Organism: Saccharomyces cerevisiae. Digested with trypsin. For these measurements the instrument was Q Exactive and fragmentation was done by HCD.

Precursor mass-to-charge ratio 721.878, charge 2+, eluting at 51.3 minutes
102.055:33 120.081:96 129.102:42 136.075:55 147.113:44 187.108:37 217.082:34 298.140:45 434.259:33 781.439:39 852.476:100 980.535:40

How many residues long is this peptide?
The peptide is 13 residues long.

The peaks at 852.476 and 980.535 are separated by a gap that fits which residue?
Spacing 128.059 -> glutamine (Q), residue mass 128.059.

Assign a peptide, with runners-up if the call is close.
  VSEFQASLFSTVK, probability 99%

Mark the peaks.
y8 at 852.476, F immonium at 120.081, b3-H2O at 298.140, y1 at 147.113, y1-H2O at 129.102, y9 at 980.535, y7 at 781.439, b2 at 187.108, SE internal at 217.082, y4 at 434.259, E immonium at 102.055

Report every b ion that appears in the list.
b2.

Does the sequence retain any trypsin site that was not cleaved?
Count: 0.

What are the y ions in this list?
y1, y4, y7, y8 and y9.

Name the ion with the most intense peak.
The peak at m/z 852.476 comes from y8, that is, the last 8 residues (ASLFSTVK), charge 1+.